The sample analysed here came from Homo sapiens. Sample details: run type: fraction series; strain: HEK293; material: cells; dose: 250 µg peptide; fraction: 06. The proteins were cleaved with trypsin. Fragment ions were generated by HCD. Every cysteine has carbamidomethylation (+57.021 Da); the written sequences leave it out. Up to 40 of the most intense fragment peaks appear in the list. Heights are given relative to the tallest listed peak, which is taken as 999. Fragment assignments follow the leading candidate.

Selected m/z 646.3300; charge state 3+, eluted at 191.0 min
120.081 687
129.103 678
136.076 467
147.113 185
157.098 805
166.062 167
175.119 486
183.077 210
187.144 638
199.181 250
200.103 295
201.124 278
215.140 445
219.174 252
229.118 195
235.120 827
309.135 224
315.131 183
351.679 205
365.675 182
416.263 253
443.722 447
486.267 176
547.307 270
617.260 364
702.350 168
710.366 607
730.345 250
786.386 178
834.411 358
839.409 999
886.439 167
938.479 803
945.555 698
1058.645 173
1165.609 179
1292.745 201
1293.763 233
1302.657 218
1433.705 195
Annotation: a1 = 129.103, imm Y = 136.076, b1 = 157.098, y1 = 175.119, internal VE-CO = 201.124, internal VE = 229.118, internal PH = 235.120, y3 = 416.263, b7^2 = 443.722, y4 = 547.307, internal PHMHN = 617.260, y5 = 710.366, internal PHMHNI = 730.345, y13^2 = 834.411, y6 = 839.409, b7 = 886.439, y7 = 938.479, y9 = 1165.609, y10 = 1302.657, y11 = 1433.705
Proposed peptide: [Carbamyl]-LLPHMHNIVEYMLQR - probable
Modifications: carbamylation on the N-terminus | Chemical formula: C86H137N25O22S2 | Calculated mass: 1935.9811 Da | Backbone bonds with an ion: 12 of 14 | Precursor neutral mass: 1935.968 Da | Order not fixed by the main ion series: P3-H4, L13-Q14